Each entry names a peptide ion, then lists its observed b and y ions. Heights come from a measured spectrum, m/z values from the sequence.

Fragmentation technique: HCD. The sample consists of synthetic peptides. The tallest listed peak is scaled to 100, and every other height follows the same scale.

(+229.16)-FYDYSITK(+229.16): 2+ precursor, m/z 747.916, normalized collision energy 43
376.276 <51%> y1
377.239 <74%> b1
477.323 <56%> y2
540.302 <18%> b2
590.407 <15%> y3
655.329 <100%> b3
677.440 <17%> y4
818.392 <19%> b4
840.503 <18%> y5
905.424 <24%> b5
955.530 <6%> y6
1018.508 <4%> b6
1118.593 <4%> y7

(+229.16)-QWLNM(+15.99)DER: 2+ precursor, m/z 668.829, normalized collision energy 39
175.119 <27%> y1
304.162 <100%> y2
358.229 <28%> b1
419.188 <3%> y3
544.308 <17%> b2
657.392 <12%> b3
771.435 <8%> b4
1033.497 <2%> b6

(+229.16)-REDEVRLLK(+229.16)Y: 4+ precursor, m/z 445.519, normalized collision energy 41
182.081 <12%> y1
193.639 <13%> b1^2
258.161 <6%> b2^2
315.674 <100%> b3^2
338.856 <14%> b6^3
380.195 <42%> b4^2
386.271 <18%> b1
429.730 <15%> b5^2
461.308 <4%> y5^2
507.780 <7%> b6^2
510.842 <21%> y6^2
515.314 <5%> b2
533.331 <4%> b9^3
539.339 <53%> y2
575.363 <14%> y7^2
620.864 <13%> b8^2
630.341 <13%> b3
632.877 <5%> y8^2
652.423 <19%> y3
697.398 <8%> y9^2
759.383 <8%> b4
765.507 <11%> y4
858.452 <9%> b5
1240.721 <3%> b8

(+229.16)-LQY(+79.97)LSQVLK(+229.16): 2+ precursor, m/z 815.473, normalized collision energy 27
343.254 <62%> b1
376.276 <100%> y1
471.313 <26%> b2
489.360 <64%> y2
588.428 <21%> y3
714.343 <11%> b3
716.487 <11%> y4
803.519 <32%> y5
827.427 <24%> b4
916.603 <15%> y6
1042.517 <16%> b6
1141.586 <39%> b7
1159.633 <11%> y7
1254.670 <41%> b8
1287.691 <11%> y8

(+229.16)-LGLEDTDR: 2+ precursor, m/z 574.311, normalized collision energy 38
175.119 <100%> y1
290.146 <4%> y2
343.254 <18%> b1
391.194 <79%> y3
400.276 <14%> b2
506.221 <13%> y4
513.360 <19%> b3
635.263 <3%> y5
642.402 <23%> b4
748.347 <3%> y6
757.429 <68%> b5
805.369 <24%> y7
858.477 <6%> b6
973.504 <35%> b7

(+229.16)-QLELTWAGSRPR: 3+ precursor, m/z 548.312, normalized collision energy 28
175.119 <30%> y1
272.172 <40%> y2
286.667 <12%> y5^2
322.185 <24%> y6^2
358.229 <21%> b1
415.225 <38%> y7^2
465.749 <19%> y8^2
471.313 <20%> b2
515.305 <7%> y4
522.291 <57%> y9^2
572.326 <80%> y5
586.812 <8%> y10^2
600.355 <100%> b3
643.363 <84%> y6
686.383 <31%> b10^2
713.440 <60%> b4
734.909 <20%> b11^2
814.487 <90%> b5
829.443 <18%> y7

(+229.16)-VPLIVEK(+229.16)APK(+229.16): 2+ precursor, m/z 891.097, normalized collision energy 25
329.239 <83%> b1
473.328 <28%> y2
539.375 <6%> b3
544.366 <8%> y3
565.371 <2%> y6^2
619.418 <1%> b7^2
652.460 <11%> b4
654.936 <8%> b8^2
726.981 <100%> y9^2
751.528 <8%> b5
880.570 <7%> b6
901.624 <8%> y4
1030.666 <8%> y5
1129.734 <13%> y6
1237.828 <7%> b7
1242.819 <4%> y7
1308.865 <18%> b8
1452.955 <65%> y9

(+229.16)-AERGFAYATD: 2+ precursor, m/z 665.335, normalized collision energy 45
134.045 <37%> y1
235.092 <94%> y2
301.207 <74%> b1
395.724 <37%> b5^2
430.250 <91%> b2
431.243 <100%> b6^2
512.774 <69%> b7^2
548.293 <14%> b8^2
586.351 <17%> b3
643.372 <9%> b4
790.441 <29%> b5
861.478 <40%> b6
900.421 <9%> y8
1024.541 <23%> b7

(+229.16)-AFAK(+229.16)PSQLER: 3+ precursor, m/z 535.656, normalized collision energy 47
175.119 <100%> y1
301.207 <36%> b1
304.162 <6%> y2
417.246 <6%> y3
438.789 <52%> b4^2
448.276 <29%> b2
487.315 <2%> b5^2
519.313 <24%> b3
530.831 <14%> b6^2
543.827 <3%> y7^2
545.304 <3%> y4
579.346 <4%> y8^2
594.861 <12%> b7^2
632.336 <5%> y5
652.880 <3%> y9^2
715.924 <2%> b9^2
729.389 <31%> y6

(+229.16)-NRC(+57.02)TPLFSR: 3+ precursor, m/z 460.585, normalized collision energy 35
175.119 <56%> y1
250.661 <33%> b2^2
262.151 <12%> y2
310.182 <16%> y5^2
330.676 <10%> b3^2
344.213 <10%> b1
381.200 <23%> b4^2
409.219 <43%> y3
429.726 <6%> b5^2
486.268 <53%> b6^2
500.314 <15%> b2
518.771 <3%> y8^2
522.303 <35%> y4
559.803 <24%> b7^2
603.319 <18%> b8^2
619.356 <100%> y5
720.404 <14%> y6
761.393 <2%> b4
880.435 <14%> y7
971.529 <5%> b6

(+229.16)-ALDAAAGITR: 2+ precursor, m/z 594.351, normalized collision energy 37
175.119 <58%> y1
276.167 <8%> y2
301.207 <42%> b1
389.251 <2%> y3
414.291 <17%> b2
446.272 <6%> y4
517.309 <7%> y5
529.318 <76%> b3
588.346 <9%> y6
600.355 <28%> b4
659.383 <100%> y7
671.393 <41%> b5
742.430 <23%> b6
774.410 <22%> y8
799.451 <76%> b7
887.495 <25%> y9
912.535 <15%> b8

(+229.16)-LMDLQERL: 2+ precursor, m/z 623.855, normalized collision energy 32
132.102 <3%> y1
288.203 <22%> y2
343.254 <22%> b1
474.295 <10%> b2
545.304 <16%> y4
558.308 <26%> b7^2
589.322 <100%> b3
658.388 <76%> y5
702.406 <22%> b4
773.415 <7%> y6
830.464 <19%> b5
904.456 <17%> y7
959.507 <15%> b6

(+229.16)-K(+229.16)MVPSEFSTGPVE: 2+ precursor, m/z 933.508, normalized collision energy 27
148.060 <2%> y1
247.129 <6%> y2
344.182 <48%> y3
401.203 <39%> y4
502.251 <17%> y5
565.836 <17%> b6^2
587.428 <10%> b1
589.283 <9%> y6
639.370 <22%> b7^2
682.886 <37%> b8^2
718.469 <9%> b2
733.410 <38%> b9^2
736.351 <4%> y7
761.921 <87%> b10^2
810.447 <13%> b11^2
817.537 <49%> b3
859.981 <100%> b12^2
1001.622 <3%> b5
1049.479 <11%> y10
1130.664 <15%> b6
1277.733 <21%> b7
1364.765 <21%> b8
1465.812 <16%> b9
1522.834 <22%> b10

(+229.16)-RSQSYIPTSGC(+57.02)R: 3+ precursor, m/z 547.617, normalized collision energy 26
175.119 <8%> y1
237.155 <2%> b2^2
301.185 <3%> b3^2
339.155 <44%> y6^2
344.701 <5%> b4^2
395.697 <3%> y7^2
426.232 <28%> b5^2
479.203 <7%> y4
482.774 <100%> b6^2
531.301 <29%> b7^2
580.251 <8%> y5
581.825 <9%> b8^2
625.341 <5%> b9^2
653.851 <7%> b10^2
677.304 <100%> y6
733.867 <10%> b11^2
790.388 <5%> y7
851.457 <11%> b5
953.451 <3%> y8
964.541 <21%> b6